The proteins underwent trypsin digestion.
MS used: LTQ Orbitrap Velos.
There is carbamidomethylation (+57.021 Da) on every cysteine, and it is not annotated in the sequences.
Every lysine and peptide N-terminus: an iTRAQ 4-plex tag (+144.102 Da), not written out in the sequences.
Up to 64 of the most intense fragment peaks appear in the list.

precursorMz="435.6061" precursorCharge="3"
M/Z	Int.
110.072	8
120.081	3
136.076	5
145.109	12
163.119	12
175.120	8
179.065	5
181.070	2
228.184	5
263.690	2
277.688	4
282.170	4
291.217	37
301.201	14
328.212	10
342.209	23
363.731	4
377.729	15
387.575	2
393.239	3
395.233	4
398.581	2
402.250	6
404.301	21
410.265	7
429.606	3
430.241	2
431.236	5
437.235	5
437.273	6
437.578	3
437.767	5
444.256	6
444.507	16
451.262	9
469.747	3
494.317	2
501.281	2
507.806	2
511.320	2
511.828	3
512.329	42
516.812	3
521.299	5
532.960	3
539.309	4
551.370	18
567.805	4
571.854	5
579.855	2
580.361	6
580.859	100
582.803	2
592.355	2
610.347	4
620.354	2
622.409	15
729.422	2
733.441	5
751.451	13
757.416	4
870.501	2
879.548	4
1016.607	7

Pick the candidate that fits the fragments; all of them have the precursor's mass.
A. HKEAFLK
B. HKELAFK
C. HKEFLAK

(A)
Matches (b and y ions) = 12 for A, 8 for B and 8 for C.

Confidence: very strong, 99%
Identified fragments: 291.217 (y1) | 404.301 (y2) | 551.370 (y3) | 622.409 (y4) | 751.451 (y5) | 512.329 (y6++) | 282.170 (b1) | 277.688 (b2++) | 342.209 (b3++) | 377.729 (b4++) | 451.262 (b5++) | 507.806 (b6++) | 733.441 (y5-H2O) | 429.606 (parent-H2O+++) | 402.250 (int. KE) | 620.354 (int. KEAF) | 110.072 (imm H) | 120.081 (imm F) | 145.109 (whole tag)